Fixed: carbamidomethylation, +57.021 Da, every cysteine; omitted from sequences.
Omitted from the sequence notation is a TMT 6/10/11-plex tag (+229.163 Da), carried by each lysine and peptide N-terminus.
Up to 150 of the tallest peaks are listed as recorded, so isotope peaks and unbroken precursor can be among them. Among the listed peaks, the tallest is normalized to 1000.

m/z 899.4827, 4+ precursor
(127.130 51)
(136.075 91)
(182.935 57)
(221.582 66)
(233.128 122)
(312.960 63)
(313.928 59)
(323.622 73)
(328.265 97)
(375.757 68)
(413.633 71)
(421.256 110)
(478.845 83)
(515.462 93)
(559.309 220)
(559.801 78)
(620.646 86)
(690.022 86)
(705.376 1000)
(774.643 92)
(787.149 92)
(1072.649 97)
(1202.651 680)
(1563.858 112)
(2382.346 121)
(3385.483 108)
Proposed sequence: M[+15.9949]LSQPYLLDPSITLGQYVQPQGVSVVDFVR (prob. 60%)
Peak assignments: 127.13 = tag reporter, 136.08 = Imm-Y, 421.26 = y3, 559.31 = b3-H2O, 705.38 = b4, 1202.65 = y11

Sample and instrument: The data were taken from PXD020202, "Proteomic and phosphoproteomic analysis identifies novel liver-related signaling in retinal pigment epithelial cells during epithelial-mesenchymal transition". The sample was prepared from Homo sapiens. Experimental condition: strain: hiPSC-derived retinal pigment epithelium (from IMR-90 fibroblast iPSCs); material: cells. Proteins were subjected to digestion with trypsin. Instrument used: Q Exactive. Note that fragments of known charge are reported as if singly charged.